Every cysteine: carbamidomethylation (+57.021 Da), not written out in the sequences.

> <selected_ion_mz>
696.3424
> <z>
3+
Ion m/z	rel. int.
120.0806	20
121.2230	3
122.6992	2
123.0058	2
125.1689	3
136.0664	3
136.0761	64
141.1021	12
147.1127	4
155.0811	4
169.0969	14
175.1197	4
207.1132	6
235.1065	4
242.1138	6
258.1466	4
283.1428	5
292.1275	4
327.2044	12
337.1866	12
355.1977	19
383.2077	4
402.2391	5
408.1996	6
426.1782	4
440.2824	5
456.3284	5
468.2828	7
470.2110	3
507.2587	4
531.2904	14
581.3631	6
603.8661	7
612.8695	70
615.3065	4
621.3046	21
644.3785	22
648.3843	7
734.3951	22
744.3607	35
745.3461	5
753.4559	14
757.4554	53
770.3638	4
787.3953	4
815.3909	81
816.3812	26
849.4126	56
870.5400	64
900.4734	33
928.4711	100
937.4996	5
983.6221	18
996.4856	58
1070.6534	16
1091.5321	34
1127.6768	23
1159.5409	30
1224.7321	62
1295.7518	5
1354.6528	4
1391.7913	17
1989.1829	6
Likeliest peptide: ERSEIEALYFDINTMQK [0.99]
Modifications: none
Precursor mass error: +0.6 ppm
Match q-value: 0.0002
Precursor neutral mass: 2086.005 Da
Ions assigned:
* 147.11 = y1
* 507.26 = y4
* 621.30 = y5
* 734.40 = y6
* 849.41 = y7
* 996.49 = y8
* 1159.54 = y9
* 615.31 = b5
* 744.36 = b6
* 815.39 = b7
* 408.20 = b7++
* 928.47 = b8
* 1091.53 = b9
* 258.15 = y2-NH3
* 787.40 = a7
* 900.47 = a8
* 120.08 = immonium F
* 136.08 = immonium Y

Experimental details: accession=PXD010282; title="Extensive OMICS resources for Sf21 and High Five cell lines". The study's record names Spodoptera frugiperda and Trichoplusia ni. Experimental condition: strain: High Five; material: cells; extract: tryptic peptides, high pH reversed-phase prefractionated; method: MaxQuant Andromeda peak list, HCD FTMS. For digestion, trypsin was used. Multiply charged fragments may be listed at their singly charged m/z, since the data were charge-deconvoluted.